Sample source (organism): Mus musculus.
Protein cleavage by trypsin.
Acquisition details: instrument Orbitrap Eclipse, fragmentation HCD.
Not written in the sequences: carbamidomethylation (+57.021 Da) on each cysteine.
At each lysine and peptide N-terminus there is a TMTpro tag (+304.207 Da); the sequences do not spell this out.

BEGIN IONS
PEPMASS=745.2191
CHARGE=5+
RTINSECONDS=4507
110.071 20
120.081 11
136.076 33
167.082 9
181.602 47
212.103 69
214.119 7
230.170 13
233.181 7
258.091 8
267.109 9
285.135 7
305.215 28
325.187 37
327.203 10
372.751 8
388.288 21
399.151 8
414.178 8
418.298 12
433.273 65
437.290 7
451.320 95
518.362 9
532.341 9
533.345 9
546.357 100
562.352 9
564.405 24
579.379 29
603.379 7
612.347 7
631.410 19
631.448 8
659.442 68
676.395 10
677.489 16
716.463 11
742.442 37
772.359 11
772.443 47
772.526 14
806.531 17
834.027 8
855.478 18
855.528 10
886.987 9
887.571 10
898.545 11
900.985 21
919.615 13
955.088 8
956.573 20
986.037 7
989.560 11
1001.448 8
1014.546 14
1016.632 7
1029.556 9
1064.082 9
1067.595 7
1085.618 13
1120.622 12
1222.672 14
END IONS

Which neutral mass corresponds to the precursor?
Using (m/z − 1.00728) × 5, the mass is 3721.059 Da.

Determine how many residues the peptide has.
Residues: 27.

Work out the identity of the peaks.
546.357	b2
451.320	y1
212.103	internal-NP
659.442	b3
433.273	b1
772.443	b11^2
742.442	y3
136.076	imm(Y)
579.379	y2
305.215	tag ion
900.985	b13^2
956.573	y5
110.071	imm(H)
1014.546	b16^2
772.526	b4
1222.672	y7
1085.618	y6
1120.622	b18^2
120.081	imm(F)
327.203	internal-IGGV
855.528	y4
267.109	internal-HE
562.352	y2-17
1064.082	b17^2
518.362	a2
414.178	internal-FHE
631.448	a3
258.091	internal-PC
986.037	b15^2
214.119	internal-VN
285.135	internal-FH

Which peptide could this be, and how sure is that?
QLLLTADDRVNPCIGGVILFHETLYQK - 0.99

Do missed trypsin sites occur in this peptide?
Yes; the enzyme missed 1, after R9.